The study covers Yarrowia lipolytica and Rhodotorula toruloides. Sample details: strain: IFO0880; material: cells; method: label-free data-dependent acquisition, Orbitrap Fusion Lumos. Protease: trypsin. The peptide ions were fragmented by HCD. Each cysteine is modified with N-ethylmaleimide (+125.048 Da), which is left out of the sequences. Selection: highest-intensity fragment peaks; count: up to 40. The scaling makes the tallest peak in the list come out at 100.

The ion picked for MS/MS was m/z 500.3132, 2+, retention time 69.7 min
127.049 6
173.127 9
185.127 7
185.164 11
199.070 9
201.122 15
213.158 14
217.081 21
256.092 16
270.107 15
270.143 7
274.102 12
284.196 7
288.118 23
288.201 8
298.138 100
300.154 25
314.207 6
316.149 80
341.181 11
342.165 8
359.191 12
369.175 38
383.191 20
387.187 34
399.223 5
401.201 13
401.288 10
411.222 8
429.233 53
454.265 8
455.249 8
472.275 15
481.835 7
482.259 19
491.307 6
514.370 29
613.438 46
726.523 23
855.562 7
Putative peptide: GSEIVLLIR (confidence 0.99)
PTMs: none; Chemical formula: C45H82N12O13; Order not shown by the fragments: G1-S2, I8-R9
Identified fragments:
288.201: y2
401.288: y3
514.370: y4
613.438: y5
726.523: y6
855.562: y7
274.102: b3
387.187: b4
127.049: b2-H2O
256.092: b3-H2O
369.175: b4-H2O
359.191: a4
491.307: precursor-H2O++
429.233: int(SEIV)